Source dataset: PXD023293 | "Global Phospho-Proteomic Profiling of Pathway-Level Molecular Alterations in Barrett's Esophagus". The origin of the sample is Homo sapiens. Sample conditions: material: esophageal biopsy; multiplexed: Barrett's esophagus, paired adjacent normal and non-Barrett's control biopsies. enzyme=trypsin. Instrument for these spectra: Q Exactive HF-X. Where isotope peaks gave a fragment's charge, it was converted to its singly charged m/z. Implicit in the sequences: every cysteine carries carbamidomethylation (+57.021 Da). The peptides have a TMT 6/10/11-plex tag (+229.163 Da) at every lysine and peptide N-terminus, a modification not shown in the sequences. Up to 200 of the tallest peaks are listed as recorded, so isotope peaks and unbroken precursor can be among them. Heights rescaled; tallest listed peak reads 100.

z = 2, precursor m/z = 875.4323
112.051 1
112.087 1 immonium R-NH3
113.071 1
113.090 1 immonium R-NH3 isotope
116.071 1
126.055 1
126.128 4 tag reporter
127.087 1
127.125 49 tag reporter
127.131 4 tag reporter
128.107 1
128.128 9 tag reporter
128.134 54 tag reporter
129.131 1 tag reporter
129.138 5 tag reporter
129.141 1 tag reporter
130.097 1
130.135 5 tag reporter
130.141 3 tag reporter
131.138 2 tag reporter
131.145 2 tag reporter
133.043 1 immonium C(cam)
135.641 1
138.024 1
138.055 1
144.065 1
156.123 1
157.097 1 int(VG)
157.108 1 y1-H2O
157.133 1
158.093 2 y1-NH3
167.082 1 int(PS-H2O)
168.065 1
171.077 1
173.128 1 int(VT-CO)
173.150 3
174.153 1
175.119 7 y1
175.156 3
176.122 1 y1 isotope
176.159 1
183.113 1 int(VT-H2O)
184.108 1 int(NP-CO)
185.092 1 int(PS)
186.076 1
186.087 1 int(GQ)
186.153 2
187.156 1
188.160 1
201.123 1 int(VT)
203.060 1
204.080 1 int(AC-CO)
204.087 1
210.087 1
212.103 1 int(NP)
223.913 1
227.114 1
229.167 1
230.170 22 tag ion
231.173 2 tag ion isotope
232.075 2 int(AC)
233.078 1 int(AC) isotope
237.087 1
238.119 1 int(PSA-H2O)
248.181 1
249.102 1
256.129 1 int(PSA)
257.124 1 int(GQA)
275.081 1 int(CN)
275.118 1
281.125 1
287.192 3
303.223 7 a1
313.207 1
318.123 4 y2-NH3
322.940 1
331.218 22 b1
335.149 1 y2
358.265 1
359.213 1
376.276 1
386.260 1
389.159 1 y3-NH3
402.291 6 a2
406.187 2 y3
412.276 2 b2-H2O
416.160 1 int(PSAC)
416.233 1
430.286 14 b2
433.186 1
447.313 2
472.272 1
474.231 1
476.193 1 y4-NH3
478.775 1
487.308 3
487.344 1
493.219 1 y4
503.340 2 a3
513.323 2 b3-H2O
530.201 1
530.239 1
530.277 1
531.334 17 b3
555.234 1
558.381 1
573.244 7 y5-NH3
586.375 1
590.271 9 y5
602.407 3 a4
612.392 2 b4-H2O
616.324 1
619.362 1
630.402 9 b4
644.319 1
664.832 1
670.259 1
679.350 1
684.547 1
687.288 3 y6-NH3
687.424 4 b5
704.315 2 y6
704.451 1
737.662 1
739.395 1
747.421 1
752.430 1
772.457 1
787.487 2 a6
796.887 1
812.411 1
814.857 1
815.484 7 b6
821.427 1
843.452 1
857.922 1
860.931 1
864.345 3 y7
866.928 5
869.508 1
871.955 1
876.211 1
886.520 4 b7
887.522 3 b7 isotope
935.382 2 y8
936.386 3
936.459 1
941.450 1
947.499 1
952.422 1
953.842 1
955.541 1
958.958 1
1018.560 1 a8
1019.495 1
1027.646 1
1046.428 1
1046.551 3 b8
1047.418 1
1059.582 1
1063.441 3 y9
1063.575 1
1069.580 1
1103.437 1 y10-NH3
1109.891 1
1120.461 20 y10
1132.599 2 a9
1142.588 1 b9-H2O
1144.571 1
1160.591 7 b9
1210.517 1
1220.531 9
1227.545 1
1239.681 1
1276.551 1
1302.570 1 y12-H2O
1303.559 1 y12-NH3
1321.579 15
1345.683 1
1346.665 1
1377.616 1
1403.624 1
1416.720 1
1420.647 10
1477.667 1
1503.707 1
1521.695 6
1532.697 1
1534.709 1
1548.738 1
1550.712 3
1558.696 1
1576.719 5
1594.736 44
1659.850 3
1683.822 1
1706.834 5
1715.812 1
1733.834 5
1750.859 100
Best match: TVTVGQACNPSACR - 99%
PTMs: only the fixed ones
Elemental formula: C67[13C]4H121N22[15N]O24S2
Monoisotopic mass: 1748.8501 Da
Share of listed intensity explained: 57%
Bond coverage: 13 of 13
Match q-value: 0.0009
From protein: Filamin-A (FLNA, P21333)
Residues: 471-484
Protein's organism: Homo sapiens
Termini: one end was not made by the enzyme